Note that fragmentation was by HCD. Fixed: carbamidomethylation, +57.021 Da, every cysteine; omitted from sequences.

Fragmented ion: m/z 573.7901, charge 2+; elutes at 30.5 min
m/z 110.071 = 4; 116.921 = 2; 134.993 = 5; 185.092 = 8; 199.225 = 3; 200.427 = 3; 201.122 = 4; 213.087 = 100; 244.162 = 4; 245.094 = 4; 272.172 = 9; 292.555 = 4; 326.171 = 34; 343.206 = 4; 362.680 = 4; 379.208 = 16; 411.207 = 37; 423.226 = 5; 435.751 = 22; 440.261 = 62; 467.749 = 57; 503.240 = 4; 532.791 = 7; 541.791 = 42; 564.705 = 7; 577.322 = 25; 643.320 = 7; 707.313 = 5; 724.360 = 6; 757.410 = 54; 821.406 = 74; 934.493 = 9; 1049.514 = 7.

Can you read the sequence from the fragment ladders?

With a charge of 2+, the precursor at m/z 573.7901 amounts to 1145.566 Da as a neutral molecule.

y series (read from the C-terminus; start 19.018, water plus a proton):
y2 272.172: +253.154 = a gap (could be P + R, in either order)
y3 343.206: +71.034 = A
y4 440.261: +97.055 = P
y5 577.322: +137.061 = H
y6 724.360: +147.038 = M(+15.99)
y7 821.406: +97.046 = P
y8 934.493: +113.087 = L/I
y9 1049.514: +115.021 = D
Interval from the last y ion to the full peptide (MH+): 97.06 = P

Start at 1.007 (a proton) and follow the b series from the N-terminus:
b2 213.087: +212.080 = a gap (could be D + P, in either order)
b3 326.171: +113.084 = L/I
b4 423.226: +97.055 = P
b6 707.313: +284.087 = a gap (could be H + M(+15.99), in either order)

From these steps alone: PDLPM[Oxidation]HPA(253.154 Da). Each L may be isoleucine.

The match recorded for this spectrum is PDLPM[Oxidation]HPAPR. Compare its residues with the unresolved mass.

PR accounts for the 253.154 gap (calc. 253.154).
Whole peptide: calculated 1145.565 Da, measured 1145.566.

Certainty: high
Explained peaks: {"110.07": "Imm-H", "185.09": "a_2", "213.09": "b_2", "245.09": "internal PM[Oxidation]", "272.17": "y_2", "326.17": "b_3", "343.21": "y_3", "362.68": "y_6++", "379.21": "y_7-CH4SO++", "411.21": "y_7++", "423.23": "b_4", "435.75": "y_8-CH4SO++", "440.26": "y_4", "467.75": "y_8++", "541.79": "precursor-CH4SO++", "577.32": "y_5", "643.32": "b_6-CH4SO", "707.31": "b_6", "724.36": "y_6", "757.41": "y_7-CH4SO", "821.41": "y_7", "934.49": "y_8", "1049.51": "y_9"}